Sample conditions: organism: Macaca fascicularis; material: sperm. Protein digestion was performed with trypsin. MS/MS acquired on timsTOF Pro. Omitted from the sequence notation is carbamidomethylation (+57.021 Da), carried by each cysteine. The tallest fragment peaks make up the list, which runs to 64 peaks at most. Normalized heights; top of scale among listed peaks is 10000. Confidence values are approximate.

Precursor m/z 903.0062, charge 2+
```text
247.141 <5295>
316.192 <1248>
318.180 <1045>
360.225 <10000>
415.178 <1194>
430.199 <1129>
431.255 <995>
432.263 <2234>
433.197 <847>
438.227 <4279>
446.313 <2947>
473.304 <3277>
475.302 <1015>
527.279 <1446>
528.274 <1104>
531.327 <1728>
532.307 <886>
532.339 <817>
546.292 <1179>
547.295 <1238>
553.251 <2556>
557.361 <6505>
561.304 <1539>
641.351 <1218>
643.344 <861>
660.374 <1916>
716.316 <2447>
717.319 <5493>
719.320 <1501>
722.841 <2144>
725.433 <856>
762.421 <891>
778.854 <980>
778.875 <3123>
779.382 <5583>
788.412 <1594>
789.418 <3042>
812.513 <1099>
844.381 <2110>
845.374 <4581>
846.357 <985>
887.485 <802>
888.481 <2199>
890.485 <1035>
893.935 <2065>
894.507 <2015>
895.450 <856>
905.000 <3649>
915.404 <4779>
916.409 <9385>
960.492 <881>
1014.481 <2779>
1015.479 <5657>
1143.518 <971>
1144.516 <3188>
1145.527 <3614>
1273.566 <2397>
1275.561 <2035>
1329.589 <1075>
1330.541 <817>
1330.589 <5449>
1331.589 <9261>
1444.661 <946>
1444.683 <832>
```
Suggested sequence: ENLAVITDHGVVPLLSK
Confidence in the match: 30%
Competing matches: -
Assignments:
* 475.302 = y9 2+
* 527.279 = b5
* 557.361 = y5
* 812.513 = y8
* 894.507 = precursor-NH3 2+